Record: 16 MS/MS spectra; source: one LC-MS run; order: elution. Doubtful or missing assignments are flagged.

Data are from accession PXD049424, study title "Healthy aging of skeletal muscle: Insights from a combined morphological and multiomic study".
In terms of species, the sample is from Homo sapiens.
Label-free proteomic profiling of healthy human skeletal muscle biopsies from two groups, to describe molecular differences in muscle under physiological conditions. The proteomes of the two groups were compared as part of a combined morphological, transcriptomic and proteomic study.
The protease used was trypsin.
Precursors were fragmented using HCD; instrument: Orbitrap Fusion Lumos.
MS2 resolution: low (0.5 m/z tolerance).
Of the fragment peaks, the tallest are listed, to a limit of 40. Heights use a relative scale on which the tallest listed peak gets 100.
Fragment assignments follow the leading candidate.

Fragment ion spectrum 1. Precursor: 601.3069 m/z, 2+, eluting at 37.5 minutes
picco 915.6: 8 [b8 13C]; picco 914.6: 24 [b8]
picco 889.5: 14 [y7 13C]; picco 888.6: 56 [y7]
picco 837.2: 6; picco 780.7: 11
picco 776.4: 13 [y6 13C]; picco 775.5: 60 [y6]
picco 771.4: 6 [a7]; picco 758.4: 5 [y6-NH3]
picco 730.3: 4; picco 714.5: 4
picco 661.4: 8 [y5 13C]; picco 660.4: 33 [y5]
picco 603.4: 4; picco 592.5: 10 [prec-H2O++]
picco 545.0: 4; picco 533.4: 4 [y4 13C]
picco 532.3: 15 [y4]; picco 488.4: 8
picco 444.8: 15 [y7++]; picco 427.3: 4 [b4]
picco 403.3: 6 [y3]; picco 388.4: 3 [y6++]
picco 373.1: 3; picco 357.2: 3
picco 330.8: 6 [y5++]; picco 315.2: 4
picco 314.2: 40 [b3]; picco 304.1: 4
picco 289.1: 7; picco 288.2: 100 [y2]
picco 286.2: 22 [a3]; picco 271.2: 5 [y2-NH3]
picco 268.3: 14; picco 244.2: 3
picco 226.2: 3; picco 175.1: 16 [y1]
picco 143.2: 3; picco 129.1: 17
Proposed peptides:
* [+27.9949]-DGIIDKEDLR	85%
Modified residues: formylation on the N-terminus
Chemical formula: C50H84N14O20
Calculated mass: 1200.5986 Da
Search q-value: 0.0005
From protein: Myosin regulatory light chain 11 (MYL11, Q96A32)

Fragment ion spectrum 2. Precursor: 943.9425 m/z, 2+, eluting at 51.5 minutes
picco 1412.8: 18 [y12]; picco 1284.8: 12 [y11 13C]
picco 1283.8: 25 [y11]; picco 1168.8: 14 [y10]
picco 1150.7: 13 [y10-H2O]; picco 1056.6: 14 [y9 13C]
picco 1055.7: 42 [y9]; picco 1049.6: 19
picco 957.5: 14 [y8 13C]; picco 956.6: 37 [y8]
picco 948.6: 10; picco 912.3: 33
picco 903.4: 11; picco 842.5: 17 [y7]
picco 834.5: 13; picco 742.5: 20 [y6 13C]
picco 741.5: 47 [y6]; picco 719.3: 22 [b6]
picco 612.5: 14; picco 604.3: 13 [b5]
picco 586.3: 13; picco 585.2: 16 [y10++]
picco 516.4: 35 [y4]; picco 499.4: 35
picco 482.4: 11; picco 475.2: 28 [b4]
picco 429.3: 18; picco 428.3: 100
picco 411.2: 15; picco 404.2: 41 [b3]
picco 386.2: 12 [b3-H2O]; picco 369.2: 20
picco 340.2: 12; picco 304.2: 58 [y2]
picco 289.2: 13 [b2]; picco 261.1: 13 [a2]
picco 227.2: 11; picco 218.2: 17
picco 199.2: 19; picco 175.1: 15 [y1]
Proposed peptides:
* [+27.9949]-M[+15.9949]LDAEDIVNTPKPDER	75%

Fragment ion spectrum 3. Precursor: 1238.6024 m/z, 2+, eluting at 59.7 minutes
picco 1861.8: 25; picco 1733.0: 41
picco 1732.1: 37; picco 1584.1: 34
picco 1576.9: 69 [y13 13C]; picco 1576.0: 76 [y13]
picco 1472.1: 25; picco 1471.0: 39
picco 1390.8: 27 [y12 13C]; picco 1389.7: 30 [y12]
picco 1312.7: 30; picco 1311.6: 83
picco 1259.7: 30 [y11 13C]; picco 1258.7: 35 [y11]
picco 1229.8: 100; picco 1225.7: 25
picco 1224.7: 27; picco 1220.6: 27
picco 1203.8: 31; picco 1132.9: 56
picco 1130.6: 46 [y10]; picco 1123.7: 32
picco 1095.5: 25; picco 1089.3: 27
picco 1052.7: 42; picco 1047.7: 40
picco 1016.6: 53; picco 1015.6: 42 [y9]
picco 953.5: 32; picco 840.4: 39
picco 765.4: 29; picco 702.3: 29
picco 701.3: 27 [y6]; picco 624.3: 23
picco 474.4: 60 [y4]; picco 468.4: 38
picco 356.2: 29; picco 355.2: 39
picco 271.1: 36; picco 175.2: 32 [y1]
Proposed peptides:
* VSLESVEGVWMKDGQEVQPSDR via the M+1 peak	90%
Modified residues: none
Chemical formula: C105H167N29O38S
Calculated mass: 2474.1748 Da
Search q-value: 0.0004
From protein: Titin (TTN, Q8WZ42)

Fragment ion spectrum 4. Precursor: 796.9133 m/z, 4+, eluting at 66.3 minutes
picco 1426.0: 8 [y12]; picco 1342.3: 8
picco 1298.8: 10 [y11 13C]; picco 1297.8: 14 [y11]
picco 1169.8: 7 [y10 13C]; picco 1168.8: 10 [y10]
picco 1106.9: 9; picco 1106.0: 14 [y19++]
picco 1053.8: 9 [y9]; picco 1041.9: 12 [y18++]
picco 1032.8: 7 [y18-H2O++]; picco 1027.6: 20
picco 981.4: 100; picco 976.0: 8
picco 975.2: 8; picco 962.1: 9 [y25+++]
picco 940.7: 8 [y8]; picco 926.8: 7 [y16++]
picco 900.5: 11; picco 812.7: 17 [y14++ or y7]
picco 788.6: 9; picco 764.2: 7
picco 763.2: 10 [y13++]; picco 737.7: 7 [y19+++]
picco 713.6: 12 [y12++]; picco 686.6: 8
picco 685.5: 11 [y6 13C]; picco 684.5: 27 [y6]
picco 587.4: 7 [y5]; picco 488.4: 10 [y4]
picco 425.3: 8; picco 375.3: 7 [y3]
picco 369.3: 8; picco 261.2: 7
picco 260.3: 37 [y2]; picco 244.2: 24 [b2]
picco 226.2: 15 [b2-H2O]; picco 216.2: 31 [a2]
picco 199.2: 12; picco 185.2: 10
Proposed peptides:
* NEGGESDWVKTEEVVVKEDLQKPVLDLK via the M+1 peak	35%

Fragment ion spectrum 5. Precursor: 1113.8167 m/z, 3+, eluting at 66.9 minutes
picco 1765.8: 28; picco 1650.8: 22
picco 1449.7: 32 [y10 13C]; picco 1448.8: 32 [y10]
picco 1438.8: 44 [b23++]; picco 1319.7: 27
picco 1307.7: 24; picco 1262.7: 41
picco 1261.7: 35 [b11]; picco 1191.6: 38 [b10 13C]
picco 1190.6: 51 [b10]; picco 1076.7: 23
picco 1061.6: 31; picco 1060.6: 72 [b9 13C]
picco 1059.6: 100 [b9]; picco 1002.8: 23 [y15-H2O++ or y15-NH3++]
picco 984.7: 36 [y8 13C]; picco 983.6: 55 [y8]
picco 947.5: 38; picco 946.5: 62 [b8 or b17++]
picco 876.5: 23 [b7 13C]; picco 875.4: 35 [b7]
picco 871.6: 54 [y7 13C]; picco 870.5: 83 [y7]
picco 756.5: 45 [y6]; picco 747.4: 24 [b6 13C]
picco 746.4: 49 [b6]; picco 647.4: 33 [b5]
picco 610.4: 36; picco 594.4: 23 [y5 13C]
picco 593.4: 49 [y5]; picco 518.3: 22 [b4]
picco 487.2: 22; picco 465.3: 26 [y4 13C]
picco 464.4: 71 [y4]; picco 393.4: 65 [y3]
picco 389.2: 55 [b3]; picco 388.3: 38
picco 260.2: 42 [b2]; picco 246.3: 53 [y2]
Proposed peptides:
* MKEEEVEALMAGQEDSNGC[+305.0682]INYEAFVK	85%
Modified residues: glutathionylation on C19
Chemical formula: C138H215N35O53S4
Calculated mass: 3338.4087 Da
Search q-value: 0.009
From protein: Myosin light chain 1/3, skeletal muscle isoform (MYL1, P05976)

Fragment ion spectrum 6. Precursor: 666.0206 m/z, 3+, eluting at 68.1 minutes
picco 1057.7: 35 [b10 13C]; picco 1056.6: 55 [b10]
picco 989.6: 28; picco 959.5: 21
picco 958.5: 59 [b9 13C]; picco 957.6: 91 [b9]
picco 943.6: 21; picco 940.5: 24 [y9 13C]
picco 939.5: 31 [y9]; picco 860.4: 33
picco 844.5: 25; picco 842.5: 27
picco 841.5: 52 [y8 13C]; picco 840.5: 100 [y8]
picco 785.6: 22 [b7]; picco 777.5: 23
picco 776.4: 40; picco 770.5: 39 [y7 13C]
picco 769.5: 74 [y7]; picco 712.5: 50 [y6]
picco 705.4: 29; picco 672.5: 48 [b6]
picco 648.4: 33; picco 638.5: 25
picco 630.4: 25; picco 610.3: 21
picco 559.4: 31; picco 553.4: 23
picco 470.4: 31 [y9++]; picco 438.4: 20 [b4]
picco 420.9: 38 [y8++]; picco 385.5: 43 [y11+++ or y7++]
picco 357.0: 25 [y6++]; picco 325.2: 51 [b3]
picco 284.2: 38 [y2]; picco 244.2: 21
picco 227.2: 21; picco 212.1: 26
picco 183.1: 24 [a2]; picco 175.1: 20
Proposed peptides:
* IPNIYAIGDVVAGPM[+15.9949]LAHK via the M+1 peak	30%

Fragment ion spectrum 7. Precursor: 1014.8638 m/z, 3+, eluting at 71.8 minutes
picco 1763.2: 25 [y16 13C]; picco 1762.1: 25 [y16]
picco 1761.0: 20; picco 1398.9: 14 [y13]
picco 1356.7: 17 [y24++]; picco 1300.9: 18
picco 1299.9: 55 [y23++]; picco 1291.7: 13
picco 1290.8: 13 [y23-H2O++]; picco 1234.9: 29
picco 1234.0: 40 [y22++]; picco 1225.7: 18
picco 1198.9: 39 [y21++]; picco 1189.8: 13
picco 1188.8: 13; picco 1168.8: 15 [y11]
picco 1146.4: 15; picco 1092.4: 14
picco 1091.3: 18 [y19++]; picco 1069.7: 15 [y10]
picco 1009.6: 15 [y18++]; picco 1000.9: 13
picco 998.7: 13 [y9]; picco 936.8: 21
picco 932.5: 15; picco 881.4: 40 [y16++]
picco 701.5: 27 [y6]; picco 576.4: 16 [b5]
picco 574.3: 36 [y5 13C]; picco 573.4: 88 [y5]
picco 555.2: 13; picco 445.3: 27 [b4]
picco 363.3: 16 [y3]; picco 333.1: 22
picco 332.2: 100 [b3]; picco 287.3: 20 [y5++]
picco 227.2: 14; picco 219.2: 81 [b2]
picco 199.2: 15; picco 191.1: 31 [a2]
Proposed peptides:
* AFLLMASQYQQPHEN[+0.9840]DVAALLKPISEK	80%
* AFLLMASQYQQ[+0.9840]PHENDVAALLKPISEK	5%
* AFLLMASQYQ[+0.9840]QPHENDVAALLKPISEK	5%
Localization is not certain.
From protein: Adenylyl cyclase-associated protein 2 (CAP2, P40123)

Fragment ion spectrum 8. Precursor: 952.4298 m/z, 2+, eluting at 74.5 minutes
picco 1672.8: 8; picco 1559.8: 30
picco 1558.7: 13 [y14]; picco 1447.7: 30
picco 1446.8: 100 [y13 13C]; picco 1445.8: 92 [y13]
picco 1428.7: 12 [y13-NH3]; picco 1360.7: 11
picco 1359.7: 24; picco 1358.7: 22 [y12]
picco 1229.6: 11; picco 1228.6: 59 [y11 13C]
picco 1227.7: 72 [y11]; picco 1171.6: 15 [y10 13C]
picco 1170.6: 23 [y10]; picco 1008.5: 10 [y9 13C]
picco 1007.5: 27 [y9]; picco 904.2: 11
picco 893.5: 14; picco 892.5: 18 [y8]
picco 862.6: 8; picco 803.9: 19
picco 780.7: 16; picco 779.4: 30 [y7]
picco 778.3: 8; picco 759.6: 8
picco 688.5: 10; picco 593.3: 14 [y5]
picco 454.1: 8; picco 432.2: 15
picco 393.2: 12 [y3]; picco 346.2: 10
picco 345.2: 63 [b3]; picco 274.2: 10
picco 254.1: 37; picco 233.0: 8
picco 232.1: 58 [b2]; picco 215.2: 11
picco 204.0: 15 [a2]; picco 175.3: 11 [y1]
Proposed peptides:
* AC[+57.0215]LISMGYDLGEAEFAR via the M+1 peak	40%

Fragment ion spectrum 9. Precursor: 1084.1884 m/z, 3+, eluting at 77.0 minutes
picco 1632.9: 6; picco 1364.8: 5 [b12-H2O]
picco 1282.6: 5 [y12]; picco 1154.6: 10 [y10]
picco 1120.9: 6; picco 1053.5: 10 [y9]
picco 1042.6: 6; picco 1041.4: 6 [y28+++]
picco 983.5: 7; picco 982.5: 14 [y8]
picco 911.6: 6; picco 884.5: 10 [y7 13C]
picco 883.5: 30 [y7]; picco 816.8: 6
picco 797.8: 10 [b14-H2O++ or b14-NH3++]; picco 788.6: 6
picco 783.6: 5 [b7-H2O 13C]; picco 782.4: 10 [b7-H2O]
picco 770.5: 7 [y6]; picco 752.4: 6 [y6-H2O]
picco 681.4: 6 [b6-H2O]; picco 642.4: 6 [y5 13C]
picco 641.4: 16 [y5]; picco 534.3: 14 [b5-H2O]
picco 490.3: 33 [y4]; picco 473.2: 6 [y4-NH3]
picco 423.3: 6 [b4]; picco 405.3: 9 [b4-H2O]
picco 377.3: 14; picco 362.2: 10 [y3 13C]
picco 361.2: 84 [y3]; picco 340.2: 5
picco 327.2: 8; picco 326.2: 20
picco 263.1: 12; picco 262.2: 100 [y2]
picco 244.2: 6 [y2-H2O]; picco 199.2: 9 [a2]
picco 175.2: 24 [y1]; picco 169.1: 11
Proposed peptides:
* EPPVEFTKPLEDQTVEEGATAVLEC[+47.9847]EVSR	40%

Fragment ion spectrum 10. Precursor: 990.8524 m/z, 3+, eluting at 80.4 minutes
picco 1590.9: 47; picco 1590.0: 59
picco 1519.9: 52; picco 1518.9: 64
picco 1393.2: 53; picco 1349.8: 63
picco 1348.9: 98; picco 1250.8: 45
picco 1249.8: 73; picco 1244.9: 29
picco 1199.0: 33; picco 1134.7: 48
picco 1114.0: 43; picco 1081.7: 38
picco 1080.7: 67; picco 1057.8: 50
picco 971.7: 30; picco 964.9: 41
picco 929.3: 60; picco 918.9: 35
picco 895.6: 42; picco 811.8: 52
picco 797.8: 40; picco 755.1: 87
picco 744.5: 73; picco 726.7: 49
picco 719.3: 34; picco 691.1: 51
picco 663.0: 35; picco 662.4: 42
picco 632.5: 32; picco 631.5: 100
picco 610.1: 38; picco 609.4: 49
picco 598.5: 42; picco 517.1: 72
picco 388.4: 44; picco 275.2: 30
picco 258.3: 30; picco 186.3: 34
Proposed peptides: not identified

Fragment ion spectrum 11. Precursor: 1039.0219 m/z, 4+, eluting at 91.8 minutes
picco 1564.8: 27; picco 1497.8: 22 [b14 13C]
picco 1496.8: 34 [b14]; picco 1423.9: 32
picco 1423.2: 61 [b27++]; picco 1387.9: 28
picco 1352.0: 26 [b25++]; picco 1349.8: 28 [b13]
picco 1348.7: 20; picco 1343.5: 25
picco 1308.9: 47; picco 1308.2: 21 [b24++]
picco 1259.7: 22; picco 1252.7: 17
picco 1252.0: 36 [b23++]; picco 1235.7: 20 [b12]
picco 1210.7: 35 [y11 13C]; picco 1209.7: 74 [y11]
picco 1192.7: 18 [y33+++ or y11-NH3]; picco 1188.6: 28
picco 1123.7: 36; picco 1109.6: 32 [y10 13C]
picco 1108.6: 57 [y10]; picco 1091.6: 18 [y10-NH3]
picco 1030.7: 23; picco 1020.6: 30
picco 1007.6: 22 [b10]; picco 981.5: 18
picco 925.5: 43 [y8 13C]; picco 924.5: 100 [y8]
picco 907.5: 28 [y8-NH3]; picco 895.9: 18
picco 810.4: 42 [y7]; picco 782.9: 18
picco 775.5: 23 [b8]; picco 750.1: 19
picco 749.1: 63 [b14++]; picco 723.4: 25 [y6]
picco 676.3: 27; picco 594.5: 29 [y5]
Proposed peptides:
* AALPSHVVTMLDNFPTNLHPMSQLSAAVTALNSESNFAR via the M+1 peak	55%
* AALPSHVVTMLDNFPTN[+0.9840]LHPMSQLSAAVTALNSESNFAR	15%
* AALPSHVVTMLDNFPTNLHPMSQ[+0.9840]LSAAVTALNSESNFAR	5%
* AALPSHVVTMLDN[+0.9840]FPTNLHPMSQLSAAVTALNSESNFAR	5%
From protein: Citrate synthase, mitochondrial (CS, O75390)

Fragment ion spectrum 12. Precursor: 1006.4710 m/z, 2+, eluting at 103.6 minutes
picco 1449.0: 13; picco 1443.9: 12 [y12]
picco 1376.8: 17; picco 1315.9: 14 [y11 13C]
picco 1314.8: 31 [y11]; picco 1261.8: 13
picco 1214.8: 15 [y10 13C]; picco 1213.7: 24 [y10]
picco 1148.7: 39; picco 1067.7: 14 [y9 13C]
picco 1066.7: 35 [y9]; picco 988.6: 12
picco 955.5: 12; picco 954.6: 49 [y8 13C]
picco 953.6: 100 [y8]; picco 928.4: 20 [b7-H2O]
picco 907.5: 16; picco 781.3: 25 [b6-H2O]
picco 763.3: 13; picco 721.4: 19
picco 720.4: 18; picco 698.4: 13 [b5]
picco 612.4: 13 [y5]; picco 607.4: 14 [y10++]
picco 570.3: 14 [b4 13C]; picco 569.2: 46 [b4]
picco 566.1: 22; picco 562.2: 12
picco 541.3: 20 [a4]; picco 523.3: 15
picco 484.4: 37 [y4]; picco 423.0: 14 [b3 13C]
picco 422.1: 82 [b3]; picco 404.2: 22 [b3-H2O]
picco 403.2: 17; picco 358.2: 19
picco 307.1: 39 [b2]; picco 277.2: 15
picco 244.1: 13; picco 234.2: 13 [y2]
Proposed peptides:
* [+27.9949]-MM[+15.9949]DFETFLPMLQHISK	70%
* [+27.9949]-M[+15.9949]MDFETFLPMLQHISK	20%
Localization is not certain.
From protein: Myosin light chain 3 (MYL3, P08590)

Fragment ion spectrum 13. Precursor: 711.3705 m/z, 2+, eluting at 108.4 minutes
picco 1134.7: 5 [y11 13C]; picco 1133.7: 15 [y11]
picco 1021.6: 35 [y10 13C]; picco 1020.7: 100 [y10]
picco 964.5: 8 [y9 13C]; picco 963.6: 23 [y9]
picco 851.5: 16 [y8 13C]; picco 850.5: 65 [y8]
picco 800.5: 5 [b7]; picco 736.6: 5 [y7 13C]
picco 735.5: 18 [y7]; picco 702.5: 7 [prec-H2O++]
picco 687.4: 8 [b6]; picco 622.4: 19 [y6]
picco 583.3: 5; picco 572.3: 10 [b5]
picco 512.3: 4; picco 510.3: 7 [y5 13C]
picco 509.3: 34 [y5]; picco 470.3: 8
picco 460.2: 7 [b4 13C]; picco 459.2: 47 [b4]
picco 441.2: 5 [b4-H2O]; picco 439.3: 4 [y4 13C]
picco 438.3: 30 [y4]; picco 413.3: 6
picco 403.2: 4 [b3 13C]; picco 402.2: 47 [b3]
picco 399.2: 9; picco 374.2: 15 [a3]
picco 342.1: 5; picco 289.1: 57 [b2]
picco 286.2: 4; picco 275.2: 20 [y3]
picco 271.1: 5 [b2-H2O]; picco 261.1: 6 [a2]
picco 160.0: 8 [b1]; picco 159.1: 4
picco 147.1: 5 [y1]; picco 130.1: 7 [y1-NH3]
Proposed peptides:
* [+27.9949]-MELGIDLLAYGAK	85%
Modified residues: formylation on the N-terminus
Chemical formula: C64H104N14O20S
Calculated mass: 1420.7272 Da
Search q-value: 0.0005
From protein: Myozenin-1 (MYOZ1, Q9NP98)

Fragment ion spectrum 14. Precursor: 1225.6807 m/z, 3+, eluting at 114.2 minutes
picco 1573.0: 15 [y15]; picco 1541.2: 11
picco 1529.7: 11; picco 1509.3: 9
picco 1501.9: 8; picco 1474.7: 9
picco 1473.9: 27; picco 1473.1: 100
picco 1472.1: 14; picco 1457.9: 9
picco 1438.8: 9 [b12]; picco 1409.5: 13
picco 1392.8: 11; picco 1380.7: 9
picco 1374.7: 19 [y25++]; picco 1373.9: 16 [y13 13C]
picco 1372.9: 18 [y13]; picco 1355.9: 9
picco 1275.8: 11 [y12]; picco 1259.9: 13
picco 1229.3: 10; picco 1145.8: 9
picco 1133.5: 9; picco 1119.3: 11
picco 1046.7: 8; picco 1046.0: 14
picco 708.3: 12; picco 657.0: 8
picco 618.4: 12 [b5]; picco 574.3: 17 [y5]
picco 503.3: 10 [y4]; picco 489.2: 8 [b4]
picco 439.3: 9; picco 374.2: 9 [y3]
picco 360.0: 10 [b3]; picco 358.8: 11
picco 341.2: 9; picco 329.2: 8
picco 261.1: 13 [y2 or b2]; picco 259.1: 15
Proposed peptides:
* LFVEEIPVEIIRPPQDILEAPGADVVFLAELNK via the M+1 peak	70%
* LFVEEIPVEIIRPPQ[+0.9840]DILEAPGADVVFLAELNK	15%
The extra dalton could be deamidation or an isotope peak.
From protein: Titin (TTN, Q8WZ42)

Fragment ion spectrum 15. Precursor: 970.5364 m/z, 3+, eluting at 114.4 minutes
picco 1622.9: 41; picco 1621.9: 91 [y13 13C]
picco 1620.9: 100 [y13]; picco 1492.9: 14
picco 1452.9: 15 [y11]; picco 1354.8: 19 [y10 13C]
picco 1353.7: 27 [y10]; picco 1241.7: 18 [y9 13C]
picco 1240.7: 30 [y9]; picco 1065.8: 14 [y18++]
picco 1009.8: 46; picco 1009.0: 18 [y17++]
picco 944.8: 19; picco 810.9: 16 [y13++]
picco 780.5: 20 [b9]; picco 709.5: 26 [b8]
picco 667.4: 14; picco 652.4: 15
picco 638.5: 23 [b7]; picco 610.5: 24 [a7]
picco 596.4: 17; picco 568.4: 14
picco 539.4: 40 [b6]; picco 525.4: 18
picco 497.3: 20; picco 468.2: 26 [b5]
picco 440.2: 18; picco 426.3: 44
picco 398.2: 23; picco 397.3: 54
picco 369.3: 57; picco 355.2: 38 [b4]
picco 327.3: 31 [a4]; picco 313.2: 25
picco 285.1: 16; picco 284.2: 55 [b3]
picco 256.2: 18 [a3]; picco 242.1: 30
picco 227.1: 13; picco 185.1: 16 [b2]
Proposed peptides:
* IAVALAVAAIPEGLPAVITTC[+305.0682]LALGTR	80%

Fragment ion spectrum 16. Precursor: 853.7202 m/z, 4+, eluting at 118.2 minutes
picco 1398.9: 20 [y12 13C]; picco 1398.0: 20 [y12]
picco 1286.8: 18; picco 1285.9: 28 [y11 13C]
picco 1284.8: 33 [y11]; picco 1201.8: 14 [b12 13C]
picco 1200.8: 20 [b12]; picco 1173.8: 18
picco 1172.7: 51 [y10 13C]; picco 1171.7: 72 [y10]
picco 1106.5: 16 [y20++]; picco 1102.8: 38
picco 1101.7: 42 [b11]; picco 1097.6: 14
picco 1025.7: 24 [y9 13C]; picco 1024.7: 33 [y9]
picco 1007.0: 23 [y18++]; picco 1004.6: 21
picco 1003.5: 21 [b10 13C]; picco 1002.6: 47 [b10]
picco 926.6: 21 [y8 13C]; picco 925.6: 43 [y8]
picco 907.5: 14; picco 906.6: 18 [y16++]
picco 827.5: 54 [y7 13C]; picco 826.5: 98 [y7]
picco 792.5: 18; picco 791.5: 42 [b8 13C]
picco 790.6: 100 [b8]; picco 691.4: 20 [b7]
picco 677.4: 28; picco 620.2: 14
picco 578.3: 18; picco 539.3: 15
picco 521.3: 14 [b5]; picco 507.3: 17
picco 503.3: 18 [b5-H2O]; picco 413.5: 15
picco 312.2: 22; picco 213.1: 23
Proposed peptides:
* LPPNVVAVPDVVQ[+0.9840]AAEDADILIFVVPHQFIGK	35%
* LPPNVVAVPDVVQAAEDADILIFVVPHQFIGK via the M+1 peak	30%
* LPPNVVAVPDVVQAAEDADILIFVVPHQ[+0.9840]FIGK	5%